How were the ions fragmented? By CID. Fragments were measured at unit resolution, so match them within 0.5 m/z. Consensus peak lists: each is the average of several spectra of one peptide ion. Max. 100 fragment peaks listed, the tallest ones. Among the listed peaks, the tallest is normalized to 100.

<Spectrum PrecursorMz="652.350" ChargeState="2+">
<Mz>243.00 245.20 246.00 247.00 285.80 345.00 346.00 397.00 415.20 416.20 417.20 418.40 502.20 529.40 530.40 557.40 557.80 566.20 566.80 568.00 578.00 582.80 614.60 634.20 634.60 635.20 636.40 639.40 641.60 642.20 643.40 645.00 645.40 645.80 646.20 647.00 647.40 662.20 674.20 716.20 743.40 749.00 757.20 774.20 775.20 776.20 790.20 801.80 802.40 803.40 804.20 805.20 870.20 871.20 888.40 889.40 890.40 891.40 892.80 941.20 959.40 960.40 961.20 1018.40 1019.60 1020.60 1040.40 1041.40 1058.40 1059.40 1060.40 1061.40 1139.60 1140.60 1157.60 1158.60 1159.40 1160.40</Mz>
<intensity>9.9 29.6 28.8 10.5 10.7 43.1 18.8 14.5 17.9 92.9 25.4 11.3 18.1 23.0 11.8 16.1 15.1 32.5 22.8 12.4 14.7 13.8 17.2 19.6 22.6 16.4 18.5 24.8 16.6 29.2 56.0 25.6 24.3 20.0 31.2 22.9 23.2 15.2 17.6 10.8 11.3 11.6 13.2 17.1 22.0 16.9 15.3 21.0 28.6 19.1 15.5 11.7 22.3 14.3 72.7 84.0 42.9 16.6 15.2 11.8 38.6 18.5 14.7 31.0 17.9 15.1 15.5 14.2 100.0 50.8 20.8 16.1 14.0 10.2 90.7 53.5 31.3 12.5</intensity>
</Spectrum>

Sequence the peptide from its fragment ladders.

Precursor (2+) at m/z 652.350: neutral mass 1302.685 Da.

From a start of water plus a proton (19.018), the y ions read from the C-terminal end:
y? 345.00: +325.98 = perhaps Y + Y
y? 416.20: +71.20 = A
y? 529.40: +113.20 = L/I
y? 642.20: +112.80 = L/I
y? 802.40: +160.20 = a gap that fits C + G (order open)
y? 889.40: +87.00 = S
y? 1018.40: +129.00 = E
Step from the last y ion to MH+: 285.29 = a gap that fits E + R, or V + W (order open)

From a start of one proton (1.007), the b ions read from the N-terminal end:
b? 415.20: +414.19 = a gap, not read here
b? 502.20: +87.00 = S
b? 662.20: +160.00 = a gap that fits C + G (order open)
b? 775.20: +113.00 = L/I
b? 888.40: +113.20 = L/I
b? 959.40: +71.00 = A
b? 1058.40: +99.00 = V
b? 1157.60: +99.20 = V
Delta (MH+ - H2O - last b): 128.08 = K/Q

Combined: [285.29 Da]ES[160.00 Da]LLAVV(K/Q). These steps give only the mass of each gap. L stands for leucine or isoleucine, which have the same mass.

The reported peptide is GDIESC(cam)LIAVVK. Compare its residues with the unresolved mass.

Gap 285.29 -> GDI (285.132)
Gap 160.00 -> C(cam) (160.031)
Calculated mass 1302.685 Da; observed 1302.685 Da.

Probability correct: 0.99
Explained peaks: 345.00 = y3, 416.20 = y4, 529.40 = y5, 642.20 = y6, 802.40 = y7, 889.40 = y8, 1018.40 = y9, 566.20 = y10^2, 415.20 = b4, 502.20 = b5, 662.20 = b6, 775.20 = b7, 888.40 = b8, 959.40 = b9, 1058.40 = b10, 1157.60 = b11, 397.00 = b4-18, 757.20 = b7-18, 1040.40 = b10-18, 643.40 = precursor-18^2, 417.20 = y4 13C, 803.40 = y7 13C, 890.40 = y8 13C, 960.40 = b9 13C, 1019.60 = y9 13C, 1059.40 = b10 13C, 1158.60 = b11 13C